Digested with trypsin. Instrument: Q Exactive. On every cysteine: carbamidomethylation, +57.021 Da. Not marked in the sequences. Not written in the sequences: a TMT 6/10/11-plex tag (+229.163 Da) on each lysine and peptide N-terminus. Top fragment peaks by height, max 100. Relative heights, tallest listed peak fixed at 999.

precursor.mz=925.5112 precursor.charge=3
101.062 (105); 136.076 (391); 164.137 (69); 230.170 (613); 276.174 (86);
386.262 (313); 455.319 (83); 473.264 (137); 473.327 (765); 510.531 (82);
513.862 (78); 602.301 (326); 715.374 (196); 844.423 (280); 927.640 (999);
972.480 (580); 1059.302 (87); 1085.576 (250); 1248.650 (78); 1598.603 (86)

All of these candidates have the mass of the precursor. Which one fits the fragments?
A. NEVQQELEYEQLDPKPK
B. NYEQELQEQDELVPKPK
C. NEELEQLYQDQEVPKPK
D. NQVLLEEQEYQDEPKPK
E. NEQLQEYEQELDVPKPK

The answer is C, NEELEQLYQDQEVPKPK.

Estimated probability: 99%
Peak identities:
| m/z | ion |
|---|---|
| 136.076 | imm Y |
| 230.170 | tag ion |
| 455.319 | y2-H2O |
| 473.264 | b2 |
| 473.327 | y2 |
| 513.862 | y5++ |
| 602.301 | b3 |
| 715.374 | b4 |
| 844.423 | b5 |
| 927.640 | y4 |
| 972.480 | b6 |
| 1085.576 | b7 |
| 1248.650 | b8 |